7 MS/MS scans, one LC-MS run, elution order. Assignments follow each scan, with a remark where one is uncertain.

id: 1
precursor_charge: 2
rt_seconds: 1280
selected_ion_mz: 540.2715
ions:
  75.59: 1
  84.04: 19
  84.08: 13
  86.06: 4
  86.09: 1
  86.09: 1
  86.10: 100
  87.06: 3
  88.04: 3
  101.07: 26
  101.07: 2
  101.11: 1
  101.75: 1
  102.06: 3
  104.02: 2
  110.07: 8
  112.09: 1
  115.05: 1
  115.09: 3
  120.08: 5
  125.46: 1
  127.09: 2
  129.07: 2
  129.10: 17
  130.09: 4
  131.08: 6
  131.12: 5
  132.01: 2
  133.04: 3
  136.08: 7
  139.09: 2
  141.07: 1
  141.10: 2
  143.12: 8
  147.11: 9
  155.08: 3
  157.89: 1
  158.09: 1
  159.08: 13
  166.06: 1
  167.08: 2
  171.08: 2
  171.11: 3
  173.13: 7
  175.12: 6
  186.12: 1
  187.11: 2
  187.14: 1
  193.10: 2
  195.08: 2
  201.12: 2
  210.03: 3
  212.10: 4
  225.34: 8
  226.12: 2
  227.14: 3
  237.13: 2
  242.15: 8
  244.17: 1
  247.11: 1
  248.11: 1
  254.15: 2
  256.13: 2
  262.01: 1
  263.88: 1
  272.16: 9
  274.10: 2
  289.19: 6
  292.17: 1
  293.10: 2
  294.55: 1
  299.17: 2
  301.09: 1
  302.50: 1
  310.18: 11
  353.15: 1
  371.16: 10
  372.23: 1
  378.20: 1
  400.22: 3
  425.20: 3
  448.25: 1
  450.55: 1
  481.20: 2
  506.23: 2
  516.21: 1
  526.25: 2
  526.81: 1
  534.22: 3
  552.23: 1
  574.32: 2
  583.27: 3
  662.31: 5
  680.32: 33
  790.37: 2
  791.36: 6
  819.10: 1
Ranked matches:
#1 TGLQPGTDYK	firm
Assignments: 147.11 is y1; 310.18 is y2; 425.20 is y3; 526.25 is y4; 583.27 is y5; 680.32 is y6; 159.08 is b2; 272.16 is b3; 400.22 is b4; 129.10 is y1-H2O; 130.09 is y1-NH3; 292.17 is y2-H2O; 662.31 is y6-H2O; 790.37 is y7-H2O; 791.36 is y7-NH3; 141.07 is b2-H2O; 254.15 is b3-H2O; 131.08 is a2; 244.17 is a3; 372.23 is a4; 127.09 is internal-PG-CO; 143.12 is internal-GL-CO; 155.08 is internal-PG; 171.11 is internal-GL; 226.12 is internal-QP; 242.15 is internal-LQ; 256.13 is internal-PGT; 274.10 is internal-GTD; 299.17 is internal-GLQ; 371.16 is internal-PGTD; 534.22 is internal-PGTDY; 84.04 is Q-NH3 immonium; 84.08 is K-NH3 immonium; 86.10 is L/I immonium; 88.04 is D immonium; 101.07 is Q immonium; 101.11 is K immonium; 136.08 is Y immonium

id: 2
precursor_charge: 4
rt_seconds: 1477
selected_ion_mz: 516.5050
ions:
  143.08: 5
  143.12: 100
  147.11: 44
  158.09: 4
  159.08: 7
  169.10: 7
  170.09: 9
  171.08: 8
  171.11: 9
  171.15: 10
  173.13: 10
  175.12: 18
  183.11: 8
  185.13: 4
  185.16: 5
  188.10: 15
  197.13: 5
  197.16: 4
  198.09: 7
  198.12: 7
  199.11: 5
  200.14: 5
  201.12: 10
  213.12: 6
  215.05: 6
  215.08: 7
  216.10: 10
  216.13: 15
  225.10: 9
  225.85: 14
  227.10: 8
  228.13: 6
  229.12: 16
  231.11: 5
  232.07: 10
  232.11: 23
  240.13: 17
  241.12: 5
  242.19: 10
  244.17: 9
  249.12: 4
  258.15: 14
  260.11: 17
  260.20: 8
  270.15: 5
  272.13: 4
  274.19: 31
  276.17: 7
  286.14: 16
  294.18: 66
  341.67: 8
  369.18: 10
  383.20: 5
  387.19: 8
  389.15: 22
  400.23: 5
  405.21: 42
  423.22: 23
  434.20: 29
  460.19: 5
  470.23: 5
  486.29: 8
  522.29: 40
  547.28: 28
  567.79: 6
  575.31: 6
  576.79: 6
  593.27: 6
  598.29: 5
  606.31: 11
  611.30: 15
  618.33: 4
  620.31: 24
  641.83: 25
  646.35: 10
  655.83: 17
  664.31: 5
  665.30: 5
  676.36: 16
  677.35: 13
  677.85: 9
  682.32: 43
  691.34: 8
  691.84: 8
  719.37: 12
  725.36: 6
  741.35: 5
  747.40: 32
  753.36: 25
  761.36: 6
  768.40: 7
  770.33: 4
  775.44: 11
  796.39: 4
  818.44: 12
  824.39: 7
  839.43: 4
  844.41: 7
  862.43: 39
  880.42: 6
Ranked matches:
#1 [Carbamidomethyl]-SVRDPERPGTSAAC[Carbamidomethyl]VEFK	fair
Assignments: 147.11 is y1; 294.18 is y2; 423.22 is y3; 522.29 is y4; 682.32 is y5; 341.67 is y5(2+); 753.36 is y6; 824.39 is y7; 400.23 is b3; 741.35 is b6; 576.79 is b10(2+); 620.31 is b11(2+); 655.83 is b12(2+); 691.34 is b13(2+); 276.17 is y2-H2O; 405.21 is y3-H2O; 664.31 is y5-H2O; 665.30 is y5-NH3; 383.20 is b3-NH3; 880.42 is b7-NH3; 567.79 is b10-H2O(2+); 611.30 is b11-H2O(2+); 216.13 is a2; 389.15 is internal-C[Carbamidomethyl]VE; 460.19 is internal-AC[Carbamidomethyl]VE; 691.84 is b13(2+) iso1

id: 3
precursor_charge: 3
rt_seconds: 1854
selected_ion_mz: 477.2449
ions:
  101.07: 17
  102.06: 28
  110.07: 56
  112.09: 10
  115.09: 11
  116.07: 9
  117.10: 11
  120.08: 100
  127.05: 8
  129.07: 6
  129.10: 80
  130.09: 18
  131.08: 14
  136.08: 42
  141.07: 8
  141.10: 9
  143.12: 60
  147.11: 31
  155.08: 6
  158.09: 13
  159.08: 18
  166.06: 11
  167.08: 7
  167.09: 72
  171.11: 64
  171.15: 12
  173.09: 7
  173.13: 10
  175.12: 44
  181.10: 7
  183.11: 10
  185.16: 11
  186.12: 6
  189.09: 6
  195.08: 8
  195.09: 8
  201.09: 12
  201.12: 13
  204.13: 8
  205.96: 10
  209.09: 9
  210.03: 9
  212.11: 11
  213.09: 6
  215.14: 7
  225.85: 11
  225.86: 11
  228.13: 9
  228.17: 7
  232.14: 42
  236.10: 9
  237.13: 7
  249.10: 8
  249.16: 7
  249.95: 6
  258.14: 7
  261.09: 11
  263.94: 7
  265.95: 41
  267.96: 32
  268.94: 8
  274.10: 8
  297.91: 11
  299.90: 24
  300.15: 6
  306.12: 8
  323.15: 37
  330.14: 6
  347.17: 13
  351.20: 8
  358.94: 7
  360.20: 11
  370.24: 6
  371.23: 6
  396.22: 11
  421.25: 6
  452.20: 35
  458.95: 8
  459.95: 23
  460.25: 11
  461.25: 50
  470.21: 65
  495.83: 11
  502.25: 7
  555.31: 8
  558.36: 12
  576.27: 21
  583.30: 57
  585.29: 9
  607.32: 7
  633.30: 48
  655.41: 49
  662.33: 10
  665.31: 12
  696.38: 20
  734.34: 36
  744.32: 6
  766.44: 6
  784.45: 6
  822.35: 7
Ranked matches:
#1 [Carbamidomethyl]-HQFLLTGDTQGR	fair
#2 H[Carbamidomethyl]QFLLTGDTQGR	speculative
Assignments for the leading candidate: 175.12 is y1; 232.14 is y2; 360.20 is y3; 461.25 is y4; 576.27 is y5; 633.30 is y6; 734.34 is y7; 195.09 is b1; 323.15 is b2; 470.21 is b3; 583.30 is b4; 696.38 is b5; 158.09 is y1-NH3; 306.12 is b2-NH3; 452.20 is b3-H2O; 167.09 is a1; 555.31 is a4; 274.10 is internal-TGD; 101.07 is Q immonium; 110.07 is H immonium; 112.09 is R-NH3 immonium; 120.08 is F immonium

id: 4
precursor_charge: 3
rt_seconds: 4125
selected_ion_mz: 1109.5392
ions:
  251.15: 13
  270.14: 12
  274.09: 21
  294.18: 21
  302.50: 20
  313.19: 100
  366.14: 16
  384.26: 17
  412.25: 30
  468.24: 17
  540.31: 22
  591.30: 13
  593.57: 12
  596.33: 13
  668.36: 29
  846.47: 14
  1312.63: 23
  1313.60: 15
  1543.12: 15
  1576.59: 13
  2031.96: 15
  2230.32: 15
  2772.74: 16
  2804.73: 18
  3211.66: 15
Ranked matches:
#1 [Carbamidomethyl]-VGVVQYSHEGTFEAIQLDDERIDSLSSFK	tentative
Assignments: 294.18 is y2; 468.24 is y4; 668.36 is y6; 591.30 is y10(2+); 1312.63 is y23(2+); 313.19 is b3; 412.25 is b4; 540.31 is b5; 384.26 is a4

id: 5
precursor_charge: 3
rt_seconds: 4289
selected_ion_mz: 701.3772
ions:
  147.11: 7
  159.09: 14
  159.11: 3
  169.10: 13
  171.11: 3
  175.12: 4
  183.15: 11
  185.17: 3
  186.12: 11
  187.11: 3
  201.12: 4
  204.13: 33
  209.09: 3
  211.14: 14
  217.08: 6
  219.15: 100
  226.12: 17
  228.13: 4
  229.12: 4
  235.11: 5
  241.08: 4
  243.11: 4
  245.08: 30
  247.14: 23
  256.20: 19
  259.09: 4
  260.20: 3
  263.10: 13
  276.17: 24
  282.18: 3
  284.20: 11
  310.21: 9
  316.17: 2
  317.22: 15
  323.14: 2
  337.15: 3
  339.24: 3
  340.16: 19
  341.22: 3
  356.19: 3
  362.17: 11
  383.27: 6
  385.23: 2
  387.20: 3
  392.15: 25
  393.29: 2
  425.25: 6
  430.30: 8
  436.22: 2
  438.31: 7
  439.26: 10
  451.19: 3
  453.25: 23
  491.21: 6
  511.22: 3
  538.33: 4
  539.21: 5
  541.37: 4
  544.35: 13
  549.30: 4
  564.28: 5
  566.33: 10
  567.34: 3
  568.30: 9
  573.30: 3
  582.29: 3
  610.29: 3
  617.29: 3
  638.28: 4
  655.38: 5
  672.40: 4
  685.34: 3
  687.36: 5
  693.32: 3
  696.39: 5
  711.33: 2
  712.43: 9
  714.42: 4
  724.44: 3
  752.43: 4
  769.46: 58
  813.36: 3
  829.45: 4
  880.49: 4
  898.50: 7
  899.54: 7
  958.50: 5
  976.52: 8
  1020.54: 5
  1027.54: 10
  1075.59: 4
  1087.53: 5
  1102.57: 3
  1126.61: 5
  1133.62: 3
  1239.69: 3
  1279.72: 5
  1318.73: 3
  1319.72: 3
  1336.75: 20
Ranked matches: no reliable match

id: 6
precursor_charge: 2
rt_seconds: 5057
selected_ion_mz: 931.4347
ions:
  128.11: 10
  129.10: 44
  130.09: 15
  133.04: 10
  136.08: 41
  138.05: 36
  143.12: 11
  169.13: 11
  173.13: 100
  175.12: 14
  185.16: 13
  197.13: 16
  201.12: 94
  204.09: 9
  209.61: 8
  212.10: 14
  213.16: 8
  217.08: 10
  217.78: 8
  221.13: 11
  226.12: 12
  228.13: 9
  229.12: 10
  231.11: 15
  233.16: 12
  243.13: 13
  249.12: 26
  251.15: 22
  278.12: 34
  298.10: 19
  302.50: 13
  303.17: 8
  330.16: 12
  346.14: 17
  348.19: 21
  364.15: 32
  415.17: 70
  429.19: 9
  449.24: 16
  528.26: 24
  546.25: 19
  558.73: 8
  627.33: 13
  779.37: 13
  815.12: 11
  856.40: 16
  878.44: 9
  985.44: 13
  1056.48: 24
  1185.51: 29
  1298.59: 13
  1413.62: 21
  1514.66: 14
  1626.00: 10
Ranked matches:
#1 SLFTDLEAENDVLHC[Carbamidomethyl]V	firm
Assignments: 278.12 is y2; 415.17 is y3; 528.26 is y4; 627.33 is y5; 856.40 is y7; 985.44 is y8; 1056.48 is y9; 1185.51 is y10; 1298.59 is y11; 1413.62 is y12; 1514.66 is y13; 201.12 is b2; 348.19 is b3; 449.24 is b4; 546.25 is b5-H2O; 173.13 is a2; 185.16 is internal-VL-CO; 213.16 is internal-VL; 217.08 is internal-TD; 221.13 is internal-FT-CO; 229.12 is internal-DL; 231.11 is internal-FT-H2O; 243.13 is internal-LE; 249.12 is internal-FT; 251.15 is internal-LH; 298.10 is internal-HC[Carbamidomethyl]; 330.16 is internal-TDL; 346.14 is internal-FTD-H2O; 364.15 is internal-FTD; 133.04 is C(cam) immonium

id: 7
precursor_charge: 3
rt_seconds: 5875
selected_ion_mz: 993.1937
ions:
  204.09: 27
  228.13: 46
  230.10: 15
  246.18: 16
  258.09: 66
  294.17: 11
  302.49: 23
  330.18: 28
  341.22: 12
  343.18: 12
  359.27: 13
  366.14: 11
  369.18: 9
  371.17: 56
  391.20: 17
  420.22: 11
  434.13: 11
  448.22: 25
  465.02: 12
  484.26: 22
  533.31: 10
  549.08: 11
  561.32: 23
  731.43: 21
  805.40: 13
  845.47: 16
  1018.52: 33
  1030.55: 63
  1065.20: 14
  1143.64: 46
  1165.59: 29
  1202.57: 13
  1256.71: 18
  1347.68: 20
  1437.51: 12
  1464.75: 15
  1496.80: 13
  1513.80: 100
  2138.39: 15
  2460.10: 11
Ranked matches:
#1 [Carbamidomethyl]-GLYGIKDDVFLSVPC[Carbamidomethyl]ILGQNGISDLVK	fair
Assignments: 246.18 is y2; 359.27 is y3; 561.32 is y5; 731.43 is y7; 845.47 is y8; 1030.55 is y10; 1143.64 is y11; 1256.71 is y12; 1513.80 is y14; 228.13 is b2; 391.20 is b3; 448.22 is b4; 1018.52 is b9; 1165.59 is b10; 1496.80 is y14-NH3; 1347.68 is b12-H2O; 420.22 is a4; 230.10 is internal-PC[Carbamidomethyl]-CO; 258.09 is internal-PC[Carbamidomethyl]; 371.17 is internal-PC[Carbamidomethyl]I; 484.26 is internal-PC[Carbamidomethyl]IL

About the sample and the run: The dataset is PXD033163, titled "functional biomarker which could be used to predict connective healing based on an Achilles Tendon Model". The specimen is from Homo sapiens. The sample: material: Achilles tendon biopsy; clinical group: acute Achilles tendon rupture; method: C18 nanoLC, Q Exactive HF, data-dependent HCD. Digestion of the proteins employed trypsin. Fragmentation type: HCD.